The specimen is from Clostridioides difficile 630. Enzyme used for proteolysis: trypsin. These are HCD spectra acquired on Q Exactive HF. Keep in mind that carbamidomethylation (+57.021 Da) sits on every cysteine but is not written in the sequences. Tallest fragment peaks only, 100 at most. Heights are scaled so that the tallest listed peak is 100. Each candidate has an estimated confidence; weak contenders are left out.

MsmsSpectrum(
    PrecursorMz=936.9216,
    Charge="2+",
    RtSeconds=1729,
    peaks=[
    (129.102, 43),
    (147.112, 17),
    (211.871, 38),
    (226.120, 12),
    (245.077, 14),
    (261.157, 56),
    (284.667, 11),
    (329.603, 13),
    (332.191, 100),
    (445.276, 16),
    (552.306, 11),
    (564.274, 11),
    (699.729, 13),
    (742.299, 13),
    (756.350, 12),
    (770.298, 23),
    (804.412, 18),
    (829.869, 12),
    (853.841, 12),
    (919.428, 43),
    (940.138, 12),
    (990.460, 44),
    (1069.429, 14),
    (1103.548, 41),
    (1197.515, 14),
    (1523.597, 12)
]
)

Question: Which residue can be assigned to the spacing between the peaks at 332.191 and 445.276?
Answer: The difference is 113.085, which corresponds to leucine or isoleucine (L/I), residue mass 113.084.

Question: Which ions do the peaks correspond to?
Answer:
y1 +K 147.112
y2 +N 261.157
y3 +A 332.191
y4 +I 445.276
y7 +QCA 804.412
y8 +D 919.428
y9 +A 990.460
y10 +L 1103.548
y15 2+ 829.869
b7 770.298
b10 +LAD 1069.429
b11 +Q 1197.515
y1-H2O 129.102
y14-H2O 2+ 756.350
a7 742.299
internal-DE 245.077

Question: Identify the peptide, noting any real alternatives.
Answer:
#1 VDESSN(+0.98)HLADQCAIANK, 85%
#2 something unlisted, 15%

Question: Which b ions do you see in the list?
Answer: b7, b10 and b11.

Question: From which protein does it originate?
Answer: Phage-related cell wall hydrolase (Endolysin) (CD630_18980, Q187L1), residues 51 to 67.

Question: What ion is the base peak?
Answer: The annotation at m/z 332.191 is y3, which stands for the last 3 residues (ANK), charge 1+.

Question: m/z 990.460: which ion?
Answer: The ion at m/z 990.460 is y9, corresponding to the last 9 residues (ADQCAIANK), charge 1+.